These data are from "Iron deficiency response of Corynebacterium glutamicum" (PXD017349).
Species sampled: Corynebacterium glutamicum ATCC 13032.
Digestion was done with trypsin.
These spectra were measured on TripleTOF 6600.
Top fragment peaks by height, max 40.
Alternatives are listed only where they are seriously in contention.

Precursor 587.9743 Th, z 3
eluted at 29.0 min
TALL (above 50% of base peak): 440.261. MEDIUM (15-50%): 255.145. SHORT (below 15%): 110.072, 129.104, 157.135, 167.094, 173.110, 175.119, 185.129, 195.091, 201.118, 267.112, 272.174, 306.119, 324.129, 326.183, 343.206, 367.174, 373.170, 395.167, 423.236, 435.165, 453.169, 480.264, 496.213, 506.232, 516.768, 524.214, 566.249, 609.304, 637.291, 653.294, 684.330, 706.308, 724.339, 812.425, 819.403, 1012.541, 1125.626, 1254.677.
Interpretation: IAEGHELSIKEDPAPR [almost certain]
Mods: none | Chemical formula: C76H124N22O26 | Theoretical neutral mass: 1760.9057 Da | Intensity explained: 72% | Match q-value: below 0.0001 | Taxon: Corynebacterium glutamicum | Precursor neutral mass: 1760.901 Da | Order not fixed by the main ion series: I1-A2, E3-H5, S8-I9, E11-D12
Fragment assignments: 440.261 = y4+, 255.145 = y2-NH3+, 324.129 = int. EGH, 110.072 = imm H, 272.174 = y2+, 157.135 = a2+, 637.291 = b6+, 1012.541 = y9+, 1125.626 = y10+, 175.119 = y1+, 185.129 = b2+, 819.403 = b8-H2O+, 684.330 = y6+, 812.425 = y7+, 306.119 = int. EGH-H2O, 1254.677 = y11+, 395.167 = int. AEGH, 453.169 = int. EGHE, 423.236 = y4-NH3+, 326.183 = y3-NH3+, 373.170 = int. KED, 343.206 = y3+